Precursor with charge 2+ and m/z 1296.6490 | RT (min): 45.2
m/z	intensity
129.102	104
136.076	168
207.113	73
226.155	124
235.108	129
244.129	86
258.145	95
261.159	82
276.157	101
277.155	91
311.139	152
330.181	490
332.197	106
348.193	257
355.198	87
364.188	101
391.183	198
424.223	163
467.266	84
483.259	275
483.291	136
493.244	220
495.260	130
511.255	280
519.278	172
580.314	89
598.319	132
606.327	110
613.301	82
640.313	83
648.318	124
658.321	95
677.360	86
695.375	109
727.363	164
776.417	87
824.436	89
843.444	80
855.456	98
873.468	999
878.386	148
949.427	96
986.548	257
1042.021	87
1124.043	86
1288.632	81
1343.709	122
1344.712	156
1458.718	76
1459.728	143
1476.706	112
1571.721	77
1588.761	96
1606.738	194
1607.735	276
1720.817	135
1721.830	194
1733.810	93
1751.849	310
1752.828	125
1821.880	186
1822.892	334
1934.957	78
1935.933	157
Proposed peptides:
* FSLYFLAYEDKNDIPKEKDEK (99%)
Mods: none
Elemental formula: C120H178N26O38
Explained intensity: 74%
Bonds covered: 13 of 20
Protein match: Lactoylglutathione lyase (GLO1, Q04760)
Measured neutral mass: 2591.283 Da
Peak identities: 129.102 y1-H2O, 136.076 Imm-Y, 207.113 a2, 226.155 PK internal, 235.108 b2, 244.129 DK internal, 258.145 y2-H2O, 261.159 FL internal, 276.157 y2, 277.155 LY internal, 311.139 YF internal, 330.181 b3-H2O, 332.197 FLA internal, 348.193 b3, 355.198 PKE internal, 364.188 SLY internal, 391.183 y3, 424.223 LYF internal, 483.259 a4, 483.291 PKEK internal, 493.244 b4-H2O, 495.260 YFLA internal, 511.255 b4, 519.278 y4, 598.319 PKEKD internal, 640.313 b5-H2O, 648.318 y5, 658.321 b5, 727.363 PKEKDE internal, 776.417 y6, 824.436 b7-H2O, 855.456 y7-H2O, 873.468 y7, 986.548 y8, 1343.709 y11, 1344.712 y11 M+1, 1606.738 b13, 1607.735 b13 M+1, 1733.810 y14-NH3, 1821.880 y15, 1822.892 y15 M+1, 1934.957 y16

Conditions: Source organism: Homo sapiens. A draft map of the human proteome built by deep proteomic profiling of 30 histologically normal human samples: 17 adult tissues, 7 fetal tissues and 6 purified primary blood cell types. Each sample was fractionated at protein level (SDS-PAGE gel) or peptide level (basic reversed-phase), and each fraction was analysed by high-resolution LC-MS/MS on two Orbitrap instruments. Enzyme: trypsin. Fragment ions were generated by HCD.